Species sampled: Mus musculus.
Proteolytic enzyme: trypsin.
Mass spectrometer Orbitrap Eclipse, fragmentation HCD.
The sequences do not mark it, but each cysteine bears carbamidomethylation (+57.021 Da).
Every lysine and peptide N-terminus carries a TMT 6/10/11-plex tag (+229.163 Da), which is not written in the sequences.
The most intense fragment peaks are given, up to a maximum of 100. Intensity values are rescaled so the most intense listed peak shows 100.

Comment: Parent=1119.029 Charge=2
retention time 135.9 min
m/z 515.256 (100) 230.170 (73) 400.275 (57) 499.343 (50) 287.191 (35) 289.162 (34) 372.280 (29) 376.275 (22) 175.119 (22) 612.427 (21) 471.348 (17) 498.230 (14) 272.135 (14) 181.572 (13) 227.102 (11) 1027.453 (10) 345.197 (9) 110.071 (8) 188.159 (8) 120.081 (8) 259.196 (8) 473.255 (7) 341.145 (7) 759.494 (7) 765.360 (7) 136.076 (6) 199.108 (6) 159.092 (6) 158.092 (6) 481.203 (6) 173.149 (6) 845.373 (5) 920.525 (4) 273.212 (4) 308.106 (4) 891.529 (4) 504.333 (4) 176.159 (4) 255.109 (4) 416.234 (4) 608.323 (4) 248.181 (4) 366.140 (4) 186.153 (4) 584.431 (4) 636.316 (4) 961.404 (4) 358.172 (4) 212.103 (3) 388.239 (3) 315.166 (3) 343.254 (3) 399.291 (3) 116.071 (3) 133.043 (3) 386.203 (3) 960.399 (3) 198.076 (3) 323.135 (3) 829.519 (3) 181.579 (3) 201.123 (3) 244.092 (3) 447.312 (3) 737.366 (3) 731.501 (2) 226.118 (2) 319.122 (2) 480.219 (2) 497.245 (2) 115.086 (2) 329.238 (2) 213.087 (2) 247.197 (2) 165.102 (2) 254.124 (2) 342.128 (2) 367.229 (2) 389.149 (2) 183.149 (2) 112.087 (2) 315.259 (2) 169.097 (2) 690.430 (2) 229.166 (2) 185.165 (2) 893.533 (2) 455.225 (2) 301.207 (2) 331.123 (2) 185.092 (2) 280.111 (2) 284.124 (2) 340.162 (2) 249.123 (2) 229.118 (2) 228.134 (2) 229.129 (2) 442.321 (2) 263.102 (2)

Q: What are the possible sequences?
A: GLVIFCWGDDTNDPENR (confidence 0.99)

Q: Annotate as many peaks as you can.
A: y1 175.119 | y2 289.162 | y4 515.256 | y7 845.373 | y8 960.399 | b1 287.191 | b2 400.275 | b3 499.343 | b4 612.427 | b5 759.494 | y1-NH3 158.092 | y2-NH3 272.135 | y4-H2O 497.245 | y4-NH3 498.230 | a1 259.196 | a2 372.280 | a3 471.348 | a4 584.431 | a5 731.501 | int(DP-CO) 185.092 | int(PE-CO) 199.108 | int(DP) 213.087 | int(PE) 227.102 | int(EN) 244.092 | int(FC-CO) 280.111 | int(FC) 308.106 | int(PEN-H2O) 323.135 | int(DTN) 331.123 | int(PEN) 341.145 | int(DPE) 342.128 | R-NH3 immonium 112.087 | F immonium 120.081 | C(cam) immonium 133.043 | W immonium 159.092 | whole tag 230.170

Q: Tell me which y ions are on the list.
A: y1, y2, y4, y7 and y8.

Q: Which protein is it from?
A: Glycerophosphocholine phosphodiesterase GPCPD1 (Gpcpd1, Q8C0L9), residues 582 to 598.

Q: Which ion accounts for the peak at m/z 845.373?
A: At m/z 845.373: y7, corresponding to the last 7 residues (TNDPENR), charge 1+.